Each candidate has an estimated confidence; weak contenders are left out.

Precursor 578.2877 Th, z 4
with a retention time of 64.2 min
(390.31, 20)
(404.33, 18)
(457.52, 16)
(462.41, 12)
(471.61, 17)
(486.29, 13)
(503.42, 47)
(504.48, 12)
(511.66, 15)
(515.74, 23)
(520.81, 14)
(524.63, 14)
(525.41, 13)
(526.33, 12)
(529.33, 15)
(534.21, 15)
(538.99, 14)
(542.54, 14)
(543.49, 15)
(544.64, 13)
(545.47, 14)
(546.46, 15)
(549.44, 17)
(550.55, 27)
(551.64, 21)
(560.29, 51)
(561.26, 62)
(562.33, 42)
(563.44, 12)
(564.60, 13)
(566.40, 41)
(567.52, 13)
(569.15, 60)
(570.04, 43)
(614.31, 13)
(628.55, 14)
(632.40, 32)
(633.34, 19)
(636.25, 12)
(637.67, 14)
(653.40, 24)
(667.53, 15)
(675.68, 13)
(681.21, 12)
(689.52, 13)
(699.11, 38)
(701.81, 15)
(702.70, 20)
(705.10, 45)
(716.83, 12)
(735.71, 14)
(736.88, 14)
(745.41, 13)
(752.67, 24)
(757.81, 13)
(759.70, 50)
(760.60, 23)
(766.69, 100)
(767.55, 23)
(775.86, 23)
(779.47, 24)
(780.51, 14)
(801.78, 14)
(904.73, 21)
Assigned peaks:
* 404.33 = y4
* 503.42 = y5
* 632.40 = y6
* 779.47 = y7
* 705.10 = y18(3+)
* 766.69 = b13(2+)
* 904.73 = b15(2+)
* 504.48 = y5+i
* 780.51 = y7+i
Best hit: VVAYDYHLNPTEEFEVGTVK, probability 0.99
Molecular formula: C106H156N24O34
Share of listed intensity explained: 22%
Bonds covered: 5 of 19

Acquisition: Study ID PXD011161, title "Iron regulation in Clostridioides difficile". The analysed material came from Clostridioides difficile 050-P50-2011. Conditions of this sample: material: cells (cytoplasmic proteome); genotype: wild type; treatment: low iron; dose: 0.2 µM iron; time: exponential growth phase; medium: Clostridium difficile minimal medium (CDMM). Proteolytic enzyme: trypsin. Fragmentation by CID; spectra measured on LTQ Orbitrap Elite. MS2 resolution: low (0.5 m/z tolerance).